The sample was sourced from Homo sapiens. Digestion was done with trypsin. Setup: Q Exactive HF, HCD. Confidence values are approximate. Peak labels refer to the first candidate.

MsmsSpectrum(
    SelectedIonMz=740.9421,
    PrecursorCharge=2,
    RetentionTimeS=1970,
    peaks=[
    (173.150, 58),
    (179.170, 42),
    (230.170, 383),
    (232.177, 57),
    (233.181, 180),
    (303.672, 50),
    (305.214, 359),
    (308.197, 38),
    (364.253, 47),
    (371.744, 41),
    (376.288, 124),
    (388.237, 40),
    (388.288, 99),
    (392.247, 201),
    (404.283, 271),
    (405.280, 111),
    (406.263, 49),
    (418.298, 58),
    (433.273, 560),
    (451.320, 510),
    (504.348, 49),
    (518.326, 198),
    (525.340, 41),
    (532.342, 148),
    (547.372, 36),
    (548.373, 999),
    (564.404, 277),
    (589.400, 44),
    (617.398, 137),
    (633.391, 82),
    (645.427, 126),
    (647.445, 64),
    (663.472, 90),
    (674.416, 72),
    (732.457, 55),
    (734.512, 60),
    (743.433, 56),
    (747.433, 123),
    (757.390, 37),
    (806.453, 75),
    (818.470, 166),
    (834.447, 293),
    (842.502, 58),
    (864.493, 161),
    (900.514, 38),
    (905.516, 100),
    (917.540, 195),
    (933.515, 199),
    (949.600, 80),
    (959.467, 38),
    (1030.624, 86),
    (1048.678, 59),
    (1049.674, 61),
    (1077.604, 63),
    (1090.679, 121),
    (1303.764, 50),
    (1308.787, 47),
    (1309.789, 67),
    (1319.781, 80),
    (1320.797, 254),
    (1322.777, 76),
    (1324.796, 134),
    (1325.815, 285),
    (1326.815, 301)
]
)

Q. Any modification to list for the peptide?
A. Yes. To report: a TMTpro tag on the N-terminus, carbamidomethylation on C5 and a TMTpro tag on K8.

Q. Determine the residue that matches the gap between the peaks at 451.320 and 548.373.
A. It works out to 97.053, which fits proline (P) (residue mass 97.053).

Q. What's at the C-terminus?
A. Lysine, K.

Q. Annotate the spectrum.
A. 305.214 is whole tag | 376.288 is a1 | 404.283 is b1 | 451.320 is y1 | 518.326 is b2 | 548.373 is y2 | 589.400 is a3 | 617.398 is b3 | 647.445 is y3 | 674.416 is b4 | 806.453 is a5 | 834.447 is b5 | 864.493 is y5 | 905.516 is a6 | 933.515 is b6 | 1077.604 is y7

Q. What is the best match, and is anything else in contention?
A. (tmtpro)-VNVGC(cam)VPK(tmtpro) (99%)

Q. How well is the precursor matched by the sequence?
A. Since the calculated m/z is 740.9437, the error works out to -2.2 ppm.

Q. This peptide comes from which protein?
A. Glutathione reductase, mitochondrial (GSR, P00390), residues 103 to 110.